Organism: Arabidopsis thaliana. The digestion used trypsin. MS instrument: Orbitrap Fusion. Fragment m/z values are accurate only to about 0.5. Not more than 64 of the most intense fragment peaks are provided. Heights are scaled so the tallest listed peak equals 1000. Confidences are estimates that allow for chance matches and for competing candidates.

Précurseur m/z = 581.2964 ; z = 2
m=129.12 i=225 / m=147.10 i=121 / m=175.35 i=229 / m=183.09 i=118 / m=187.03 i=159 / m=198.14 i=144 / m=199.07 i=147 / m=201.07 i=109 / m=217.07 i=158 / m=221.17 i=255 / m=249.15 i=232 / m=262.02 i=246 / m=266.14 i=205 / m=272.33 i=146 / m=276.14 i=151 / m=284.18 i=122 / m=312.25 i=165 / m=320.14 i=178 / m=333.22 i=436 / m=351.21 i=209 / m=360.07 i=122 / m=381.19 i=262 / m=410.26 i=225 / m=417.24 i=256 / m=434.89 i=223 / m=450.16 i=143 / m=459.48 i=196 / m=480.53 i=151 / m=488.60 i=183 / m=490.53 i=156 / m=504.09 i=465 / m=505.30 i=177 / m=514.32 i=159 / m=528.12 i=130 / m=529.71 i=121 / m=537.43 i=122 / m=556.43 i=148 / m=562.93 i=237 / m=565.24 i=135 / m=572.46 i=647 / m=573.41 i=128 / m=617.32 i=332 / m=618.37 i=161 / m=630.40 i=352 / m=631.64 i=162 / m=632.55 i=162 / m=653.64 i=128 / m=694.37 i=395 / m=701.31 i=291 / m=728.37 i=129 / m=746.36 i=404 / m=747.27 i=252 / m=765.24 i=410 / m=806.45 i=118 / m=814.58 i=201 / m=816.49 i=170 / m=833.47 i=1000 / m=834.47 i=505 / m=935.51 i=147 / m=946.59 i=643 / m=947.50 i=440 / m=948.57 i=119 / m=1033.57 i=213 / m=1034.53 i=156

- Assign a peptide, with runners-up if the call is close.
  QSLSELSGGQR, probability 99%

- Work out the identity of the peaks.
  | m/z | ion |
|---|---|
| 833.47 | y8 |
| 572.46 | prec-H2O++ |
| 946.59 | y9 |
| 834.47 | y8 isotope |
| 504.09 | y5 |
| 947.50 | y9 isotope |
| 746.36 | y7 |
| 617.32 | y6 |
| 417.24 | y4 |
| 747.27 | y7 isotope |
| 1033.57 | y10 |
| 312.25 | b3-NH3 |
| 618.37 | y6 isotope |
| 1034.53 | y10 isotope |
| 199.07 | b2-NH3 |
| 198.14 | b2-H2O |
| 728.37 | b7-NH3 or y7-H2O |

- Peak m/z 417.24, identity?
  The annotation at m/z 417.24 is y4, which stands for the last 4 residues (GGQR), charge 1+.